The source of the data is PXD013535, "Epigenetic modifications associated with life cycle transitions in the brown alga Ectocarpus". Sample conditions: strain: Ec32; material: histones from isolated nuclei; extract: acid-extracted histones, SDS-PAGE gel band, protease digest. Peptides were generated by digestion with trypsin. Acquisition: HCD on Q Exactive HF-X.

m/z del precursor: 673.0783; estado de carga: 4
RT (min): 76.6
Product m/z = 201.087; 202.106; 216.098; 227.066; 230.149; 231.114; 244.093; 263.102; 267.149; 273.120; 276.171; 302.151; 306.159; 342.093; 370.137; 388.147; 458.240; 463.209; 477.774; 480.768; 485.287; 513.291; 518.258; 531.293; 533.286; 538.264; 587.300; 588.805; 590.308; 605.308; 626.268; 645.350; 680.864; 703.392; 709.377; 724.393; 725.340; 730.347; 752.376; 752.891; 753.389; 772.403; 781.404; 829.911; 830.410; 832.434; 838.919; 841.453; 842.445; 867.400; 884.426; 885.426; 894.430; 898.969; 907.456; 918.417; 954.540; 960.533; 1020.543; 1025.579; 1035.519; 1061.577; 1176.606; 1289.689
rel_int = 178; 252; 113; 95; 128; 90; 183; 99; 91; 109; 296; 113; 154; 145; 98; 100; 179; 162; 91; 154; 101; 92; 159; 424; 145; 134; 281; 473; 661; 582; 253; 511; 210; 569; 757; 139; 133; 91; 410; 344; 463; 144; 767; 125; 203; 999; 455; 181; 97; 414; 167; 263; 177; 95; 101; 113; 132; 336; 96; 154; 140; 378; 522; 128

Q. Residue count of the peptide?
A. Number of residues: 24.

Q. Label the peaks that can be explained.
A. 306.16 y2, 533.29 y4, 267.15 y4++, 590.31 y5, 703.39 y6, 832.43 y7, 960.53 y8, 480.77 y8++, 1061.58 y9, 531.29 y9++, 1176.61 y10, 588.81 y10++, 1289.69 y11, 645.35 y11++, 680.86 y12++, 709.38 y13++, 752.89 y14++, 781.40 y15++, 838.92 y16++, 830.41 y22+++, 201.09 b2, 772.40 y15-H2O++, 829.91 y16-H2O++, 894.43 y17-NH3++, 458.24 b4-H2O, 605.31 b5-H2O, 752.38 b6-H2O, 867.40 b7-H2O, 216.10 int(SGA), 230.15 int(TK), 244.09 int(DQ), 263.10 int(FD), 273.12 int(GSGA), 276.17 int(FK), 388.15 int(QDGS), 538.26 int(KFFD), 753.39 y14++ 13C

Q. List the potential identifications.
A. EAFKFFDQDGSGAIDTKELGNIMR [0.99]

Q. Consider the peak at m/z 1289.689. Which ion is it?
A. The identity of the m/z 1289.689 peak is y11: the last 11 residues (IDTKELGNIMR), charge 1+.